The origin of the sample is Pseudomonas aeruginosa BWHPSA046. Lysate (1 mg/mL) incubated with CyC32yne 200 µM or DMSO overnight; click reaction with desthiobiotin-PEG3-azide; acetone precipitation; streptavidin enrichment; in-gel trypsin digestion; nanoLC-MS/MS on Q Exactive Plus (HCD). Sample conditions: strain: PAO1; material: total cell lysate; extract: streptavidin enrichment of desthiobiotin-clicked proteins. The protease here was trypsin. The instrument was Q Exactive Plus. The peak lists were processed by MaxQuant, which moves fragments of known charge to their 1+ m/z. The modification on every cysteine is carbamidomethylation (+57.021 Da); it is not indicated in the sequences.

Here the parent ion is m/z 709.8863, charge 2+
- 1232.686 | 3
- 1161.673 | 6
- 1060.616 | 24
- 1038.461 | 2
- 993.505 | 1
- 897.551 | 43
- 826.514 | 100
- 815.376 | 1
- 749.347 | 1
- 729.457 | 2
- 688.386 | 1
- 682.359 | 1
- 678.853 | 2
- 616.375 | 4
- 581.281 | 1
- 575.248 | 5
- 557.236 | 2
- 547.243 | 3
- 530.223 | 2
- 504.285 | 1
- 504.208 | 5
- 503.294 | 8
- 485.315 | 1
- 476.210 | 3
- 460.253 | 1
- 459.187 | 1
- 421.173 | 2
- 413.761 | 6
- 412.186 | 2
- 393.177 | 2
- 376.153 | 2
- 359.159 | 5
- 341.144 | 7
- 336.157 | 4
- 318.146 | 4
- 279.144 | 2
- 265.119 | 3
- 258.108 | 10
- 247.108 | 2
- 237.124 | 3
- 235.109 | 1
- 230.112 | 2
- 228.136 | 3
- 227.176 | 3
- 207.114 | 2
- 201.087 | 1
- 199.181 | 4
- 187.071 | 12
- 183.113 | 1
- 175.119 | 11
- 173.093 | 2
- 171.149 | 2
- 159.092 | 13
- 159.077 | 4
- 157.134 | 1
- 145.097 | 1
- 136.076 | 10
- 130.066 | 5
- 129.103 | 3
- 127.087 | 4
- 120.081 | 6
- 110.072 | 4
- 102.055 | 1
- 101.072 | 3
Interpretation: GEATYAPLLGTVAR
Probability correct: 99%
Other candidates: none
Modifications: none
Formula: C63H103N17O20
Precursor mass error: +1.1 ppm
Bonds covered: 9 of 13
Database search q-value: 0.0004
From protein: Methionine import ATP-binding protein MetN 2 (metN2, Q9HT70)
Species: Pseudomonas aeruginosa
Observed mass: 1417.758 Da
Order not fixed by the main ion series: G1-E2, G10-A13
Explained peaks: y1 at 175.12 | y5 at 503.29 | y6 at 616.38 | y7 at 729.46 | y8 at 826.51 | y8++ at 413.76 | y9 at 897.55 | y10 at 1060.62 | y11 at 1161.67 | y12 at 1232.69 | b2 at 187.07 | b3 at 258.11 | b4 at 359.16 | b4-H2O at 341.14 | b5-H2O at 504.21 | b6-H2O at 575.25 | a2 at 159.08 | a3 at 230.11 | int AT-CO at 145.10 | int AT at 173.09 | int LL-CO at 199.18 | int EA at 201.09 | int YA-CO at 207.11 | int LL at 227.18 | int YA at 235.11 | int TY-CO at 237.12 | int TY-H2O at 247.11 | int TY at 265.12 | int ATY-H2O at 318.15 | int ATY at 336.16 | imm. E at 102.06 | imm. Y at 136.08